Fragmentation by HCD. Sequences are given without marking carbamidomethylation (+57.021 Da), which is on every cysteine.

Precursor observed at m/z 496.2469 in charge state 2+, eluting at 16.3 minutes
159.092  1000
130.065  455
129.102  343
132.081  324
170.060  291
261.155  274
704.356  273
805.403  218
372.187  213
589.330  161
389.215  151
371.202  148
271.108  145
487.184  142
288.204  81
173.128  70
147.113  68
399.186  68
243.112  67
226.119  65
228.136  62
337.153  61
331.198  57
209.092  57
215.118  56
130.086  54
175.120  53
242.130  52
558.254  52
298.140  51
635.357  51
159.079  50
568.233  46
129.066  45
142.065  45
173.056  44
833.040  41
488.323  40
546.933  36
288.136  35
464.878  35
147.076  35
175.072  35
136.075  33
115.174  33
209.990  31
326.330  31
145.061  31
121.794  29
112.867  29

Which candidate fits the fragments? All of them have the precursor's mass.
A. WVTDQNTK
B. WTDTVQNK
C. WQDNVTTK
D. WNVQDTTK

Select B (WTDTVQNK). Per candidate, the matched b and y ions number 2 for A, 7 for B, 2 for C and 2 for D.

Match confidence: 99%
Peaks accounted for: {"y(1)": 147.113, "y(2)": 261.155, "y(3)": 389.215, "y(5)": 589.330, "y(6)": 704.356, "y(7)": 805.403, "b(2)": 288.136, "y(1)-H2O": 129.102, "y(1)-NH3": 130.086, "y(3)-H2O": 371.202, "y(3)-NH3": 372.187, "int(VQ)": 228.136, "W immonium": 159.092}